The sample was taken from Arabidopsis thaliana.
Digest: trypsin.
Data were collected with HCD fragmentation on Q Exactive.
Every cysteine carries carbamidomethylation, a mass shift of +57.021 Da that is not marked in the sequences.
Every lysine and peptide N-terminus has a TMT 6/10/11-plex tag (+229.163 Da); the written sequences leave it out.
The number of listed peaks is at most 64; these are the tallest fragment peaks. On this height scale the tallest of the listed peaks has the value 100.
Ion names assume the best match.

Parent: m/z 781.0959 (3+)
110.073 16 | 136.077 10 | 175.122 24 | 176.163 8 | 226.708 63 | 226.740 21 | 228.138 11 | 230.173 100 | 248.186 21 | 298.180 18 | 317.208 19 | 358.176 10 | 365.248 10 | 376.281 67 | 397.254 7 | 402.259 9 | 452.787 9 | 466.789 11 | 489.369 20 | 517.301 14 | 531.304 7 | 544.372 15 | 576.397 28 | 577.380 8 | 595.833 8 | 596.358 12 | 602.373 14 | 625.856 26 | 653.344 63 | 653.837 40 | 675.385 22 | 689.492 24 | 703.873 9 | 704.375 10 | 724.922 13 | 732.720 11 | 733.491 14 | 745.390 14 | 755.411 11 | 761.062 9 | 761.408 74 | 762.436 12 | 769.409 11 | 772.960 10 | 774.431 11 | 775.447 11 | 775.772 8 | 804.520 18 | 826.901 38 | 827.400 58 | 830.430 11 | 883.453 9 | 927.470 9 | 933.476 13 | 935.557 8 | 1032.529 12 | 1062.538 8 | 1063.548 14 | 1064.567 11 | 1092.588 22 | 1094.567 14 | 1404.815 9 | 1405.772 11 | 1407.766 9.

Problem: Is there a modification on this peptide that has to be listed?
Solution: No modifications to list.

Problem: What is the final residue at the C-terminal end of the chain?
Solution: It is lysine (K).

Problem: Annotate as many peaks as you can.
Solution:
376.281	y1 +K
489.369	y2 +I
576.397	y3 +S
689.492	y4 +L
804.520	y5 +D
935.557	y6 +M
317.208	b1 +S
402.259	b3++ +KE
466.789	b4++ +E
531.304	b5++ +E
595.833	b6++ +E
653.344	b7++ +D
703.873	b8++ +T
769.409	b9++ +M
826.901	b10++ +D
883.453	b11++ +L
775.447	p-NH3+++
230.173	intact tag
653.837	b7++ isotope
704.375	b8++ isotope
775.772	p-NH3+++ isotope
827.400	b10++ isotope

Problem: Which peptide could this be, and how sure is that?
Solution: SKEEEEDTMDLSIK, confident

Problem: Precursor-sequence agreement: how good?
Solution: Expected m/z 781.0852; deviation +13.6 ppm.